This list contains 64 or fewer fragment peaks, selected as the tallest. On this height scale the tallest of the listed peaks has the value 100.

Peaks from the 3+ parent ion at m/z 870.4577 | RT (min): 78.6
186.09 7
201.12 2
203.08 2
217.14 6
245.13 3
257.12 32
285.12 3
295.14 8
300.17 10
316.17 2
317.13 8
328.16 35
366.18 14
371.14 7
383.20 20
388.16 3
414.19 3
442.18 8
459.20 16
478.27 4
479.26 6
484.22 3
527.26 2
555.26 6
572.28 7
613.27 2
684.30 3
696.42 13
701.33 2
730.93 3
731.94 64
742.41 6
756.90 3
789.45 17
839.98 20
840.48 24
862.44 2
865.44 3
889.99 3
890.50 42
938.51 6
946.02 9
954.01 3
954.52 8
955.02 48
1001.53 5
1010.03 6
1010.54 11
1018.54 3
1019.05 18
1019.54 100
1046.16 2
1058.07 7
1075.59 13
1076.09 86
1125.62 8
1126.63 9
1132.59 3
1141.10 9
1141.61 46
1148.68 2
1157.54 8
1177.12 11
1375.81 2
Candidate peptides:
1. AANAMLEETTDAPILIGRPEVIER: very strong
Modified residues: none | Calculated mass: 2608.3531 Da | Error: -0.7 ppm | Bond coverage: 12 of 23 | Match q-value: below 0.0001 | Source protein: Malate dehydrogenase (Oxaloacetate-decarboxylating) (NADP(+))., Phosphate acetyltransferase (Pden_2224, A1B472) | Protein's organism: Paracoccus denitrificans
Explained peaks:
186.09 7 internal AN
201.12 2 none
203.08 2 internal AM
217.14 6 internal ML-CO
245.13 3 internal ML
257.12 32 b(3)+
285.12 3 none
295.14 8 none
300.17 10 a(4)+
316.17 2 internal AML
317.13 8 internal NAM
328.16 35 b(4)+
366.18 14 none
371.14 7 none
383.20 20 internal RPE
388.16 3 internal ANAM
414.19 3 none
442.18 8 b(5)-NH3+
459.20 16 b(5)+
478.27 4 y(8)++
479.26 6 none
484.22 3 none
527.26 2 none
555.26 6 b(6)-NH3+
572.28 7 b(6)+
613.27 2 none
684.30 3 b(7)-NH3+
696.42 13 y(12)++
701.33 2 b(7)+
730.93 3 none
731.94 64 y(13)++
742.41 6 y(6)+
756.90 3 none
789.45 17 y(14)++
839.98 20 y(15)++
840.48 24 y(15)++ iso1
862.44 2 none
865.44 3 none
889.99 3 none
890.50 42 y(16)++
938.51 6 y(8)-NH3+
946.02 9 y(17)-H2O++
954.01 3 none
954.52 8 none
955.02 48 y(17)++
1001.53 5 none
1010.03 6 none
1010.54 11 y(18)-H2O++
1018.54 3 none
1019.05 18 none
1019.54 100 y(18)++
1046.16 2 none
1058.07 7 none
1075.59 13 none
1076.09 86 y(19)++
1125.62 8 none
1126.63 9 none
1132.59 3 y(20)-H2O++
1141.10 9 none
1141.61 46 y(20)++
1148.68 2 none
1157.54 8 none
1177.12 11 y(21)++
1375.81 2 none

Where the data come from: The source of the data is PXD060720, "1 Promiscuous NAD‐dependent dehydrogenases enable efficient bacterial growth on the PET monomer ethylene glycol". The sample material stems from Paracoccus denitrificans SD1. Sample details: material: cells. Protease used: trypsin. The instrument was Orbitrap Exploris 480, and the fragmentation method was HCD.